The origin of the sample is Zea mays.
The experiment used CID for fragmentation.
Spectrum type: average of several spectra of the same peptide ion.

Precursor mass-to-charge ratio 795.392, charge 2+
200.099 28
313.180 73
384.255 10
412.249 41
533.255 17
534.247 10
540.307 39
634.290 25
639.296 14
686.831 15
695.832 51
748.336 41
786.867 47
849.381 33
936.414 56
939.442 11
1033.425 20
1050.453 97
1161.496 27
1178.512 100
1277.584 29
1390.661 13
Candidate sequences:
* AQLVQNSTNTQEEK | 99%
Elemental formula: C64H108N20O27 | Calculated mass: 1588.7693 Da | Matched intensity: 99% | Bond coverage: 9 of 13 | Order not shown by the fragments: A1-Q2, Q11-K14
Identified fragments: 533.26 is y_4; 634.29 is y_5; 748.34 is y_6; 849.38 is y_7; 936.41 is y_8; 1050.45 is y_9; 1178.51 is y_10; 1277.58 is y_11; 639.30 is y_11(2+); 1390.66 is y_12; 695.83 is y_12(2+); 200.10 is b_2; 313.18 is b_3; 412.25 is b_4; 540.31 is b_5; 1033.43 is y_9-NH3; 1161.50 is y_10-NH3; 686.83 is y_12-H2O(2+); 939.44 is b_9-NH3; 384.26 is a_4; 786.87 is precursor-NH3(2+)